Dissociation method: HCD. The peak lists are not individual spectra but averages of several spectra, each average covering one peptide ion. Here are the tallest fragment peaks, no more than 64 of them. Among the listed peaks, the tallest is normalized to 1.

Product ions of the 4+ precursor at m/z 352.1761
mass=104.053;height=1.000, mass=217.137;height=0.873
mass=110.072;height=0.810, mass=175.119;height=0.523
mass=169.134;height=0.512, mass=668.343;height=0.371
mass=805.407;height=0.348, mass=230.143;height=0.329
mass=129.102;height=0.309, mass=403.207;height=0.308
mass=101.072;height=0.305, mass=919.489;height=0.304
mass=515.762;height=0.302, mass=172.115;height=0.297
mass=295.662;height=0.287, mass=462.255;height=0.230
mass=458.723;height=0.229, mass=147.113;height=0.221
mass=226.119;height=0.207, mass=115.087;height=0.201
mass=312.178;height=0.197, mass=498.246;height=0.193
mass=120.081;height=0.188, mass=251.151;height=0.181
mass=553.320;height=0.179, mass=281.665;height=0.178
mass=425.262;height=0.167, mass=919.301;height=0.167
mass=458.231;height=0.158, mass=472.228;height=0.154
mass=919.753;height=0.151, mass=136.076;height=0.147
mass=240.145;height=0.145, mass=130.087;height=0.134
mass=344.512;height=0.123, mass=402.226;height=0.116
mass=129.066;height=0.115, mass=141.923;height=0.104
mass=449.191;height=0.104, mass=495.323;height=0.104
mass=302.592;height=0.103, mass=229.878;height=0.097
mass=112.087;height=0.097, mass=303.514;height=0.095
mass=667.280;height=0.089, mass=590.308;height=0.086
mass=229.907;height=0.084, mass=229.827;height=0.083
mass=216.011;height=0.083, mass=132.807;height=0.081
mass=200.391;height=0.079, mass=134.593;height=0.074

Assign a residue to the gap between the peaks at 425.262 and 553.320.
Between the peaks lies a gap of 128.058, matching glutamine (Q), for which the residue mass is 128.059.

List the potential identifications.
MIMPQHDQLHR, 0.99

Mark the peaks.
175.119: y(1)
312.178: y(2)
425.262: y(3)
553.320: y(4)
668.343: y(5)
805.407: y(6)
403.207: y(6)++
515.762: y(8)++
458.231: y(7)-H2O++
458.723: y(7)-NH3++
217.137: a(2)
226.119: PQ internal
251.151: LH internal
101.072: imm Q
104.053: imm M
110.072: imm H
112.087: imm R-NH3

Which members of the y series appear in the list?
y1, y2, y3, y4, y5, y6 and y8.

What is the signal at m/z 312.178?
At m/z 312.178 the ion is y(2), which denotes the last 2 residues (HR), charge 1+.

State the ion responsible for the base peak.
That's imm M at m/z 104.053, in other words the immonium ion of methionine.